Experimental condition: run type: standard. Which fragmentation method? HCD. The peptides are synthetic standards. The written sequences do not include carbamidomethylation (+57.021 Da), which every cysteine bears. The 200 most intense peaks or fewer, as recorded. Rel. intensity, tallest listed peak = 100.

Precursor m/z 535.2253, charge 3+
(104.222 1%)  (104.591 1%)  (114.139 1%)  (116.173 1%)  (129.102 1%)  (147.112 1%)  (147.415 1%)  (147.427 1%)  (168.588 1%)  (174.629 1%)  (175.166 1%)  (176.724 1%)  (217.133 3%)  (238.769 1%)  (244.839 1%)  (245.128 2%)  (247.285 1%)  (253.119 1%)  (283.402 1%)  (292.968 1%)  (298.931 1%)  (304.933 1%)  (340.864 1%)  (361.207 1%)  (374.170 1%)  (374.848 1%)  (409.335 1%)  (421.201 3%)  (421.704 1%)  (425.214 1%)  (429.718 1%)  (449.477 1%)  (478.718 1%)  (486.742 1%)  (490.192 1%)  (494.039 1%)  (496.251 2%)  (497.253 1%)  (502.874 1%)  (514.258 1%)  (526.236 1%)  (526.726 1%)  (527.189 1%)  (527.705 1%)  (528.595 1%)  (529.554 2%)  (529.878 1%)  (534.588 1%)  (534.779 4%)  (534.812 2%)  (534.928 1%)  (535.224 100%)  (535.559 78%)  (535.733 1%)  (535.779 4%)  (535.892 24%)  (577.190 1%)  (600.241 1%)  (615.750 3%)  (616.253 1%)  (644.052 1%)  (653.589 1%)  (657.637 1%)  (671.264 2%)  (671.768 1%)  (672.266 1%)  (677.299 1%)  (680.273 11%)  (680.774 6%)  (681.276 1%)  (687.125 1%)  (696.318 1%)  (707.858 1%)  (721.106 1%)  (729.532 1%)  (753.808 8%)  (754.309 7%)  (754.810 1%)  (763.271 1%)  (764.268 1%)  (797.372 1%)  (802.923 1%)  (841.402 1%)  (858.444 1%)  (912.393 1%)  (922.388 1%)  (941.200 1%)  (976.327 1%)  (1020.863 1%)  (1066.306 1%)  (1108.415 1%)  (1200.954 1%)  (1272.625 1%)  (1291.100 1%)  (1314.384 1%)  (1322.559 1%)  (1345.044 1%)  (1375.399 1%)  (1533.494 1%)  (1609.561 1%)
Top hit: PFECNDCGKAYSR
Conf.: confident, 99%
Modified residues: only the fixed ones | Formula: C66H98N20O23S2 | Explained intensity: 88% | Observed mass: 1602.654 Da
Explained peaks:
- 535.224: p+++
- 535.559: p+++ M+1
- 535.892: p+++ M+2
- 680.273: y11++
- 753.808: y12++
- 754.309: y12++ M+1
- 680.774: y11++ M+1
- 615.750: y10++
- 217.133: a2
- 421.201: y7++
- 245.128: b2
- 671.264: y11-H2O++
- 529.554: p-NH3+++
- 496.251: y4
- 616.253: y10++ M+1
- 763.271: b6
- 754.810: y12++ M+2
- 681.276: y11++ M+2
- 671.768: y11-H2O++ M+1
- 421.704: y7++ M+1
- 374.170: b3
- 502.874: y12+++
- 672.266: y11-H2O++ M+2
- 841.402: y7
- 478.718: y8++
- 764.268: b6 M+1
- 497.253: y4 M+1
- 425.214: y3
- 1108.415: b9